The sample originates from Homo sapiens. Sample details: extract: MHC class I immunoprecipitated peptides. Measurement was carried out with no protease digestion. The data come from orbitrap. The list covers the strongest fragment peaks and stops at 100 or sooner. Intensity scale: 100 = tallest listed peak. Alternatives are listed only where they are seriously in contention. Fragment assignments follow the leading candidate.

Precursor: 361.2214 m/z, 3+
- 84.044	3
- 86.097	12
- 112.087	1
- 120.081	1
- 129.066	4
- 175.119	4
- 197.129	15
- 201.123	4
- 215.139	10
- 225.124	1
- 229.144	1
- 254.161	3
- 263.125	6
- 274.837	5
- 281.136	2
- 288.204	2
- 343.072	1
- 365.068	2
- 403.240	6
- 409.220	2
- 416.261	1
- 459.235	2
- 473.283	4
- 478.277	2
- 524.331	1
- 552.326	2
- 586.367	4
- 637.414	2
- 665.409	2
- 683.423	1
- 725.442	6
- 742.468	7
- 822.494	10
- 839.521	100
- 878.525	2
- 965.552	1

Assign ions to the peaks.
84.044 -> E-H2O immonium, 86.097 -> L/I immonium, 112.087 -> R-NH3 immonium, 175.119 -> y1+, 215.139 -> a2+, 225.124 -> b2-H2O+, 254.161 -> int PR, 288.204 -> y2+, 416.261 -> y3+, 473.283 -> y4+, 478.277 -> b4-H2O+, 552.326 -> int PRLGQ, 586.367 -> y5+, 665.409 -> int PRLGQL, 725.442 -> y6-NH3+, 742.468 -> y6+, 822.494 -> y7-NH3+, 839.521 -> y7+

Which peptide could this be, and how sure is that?
EIPRLGQLR (0.99)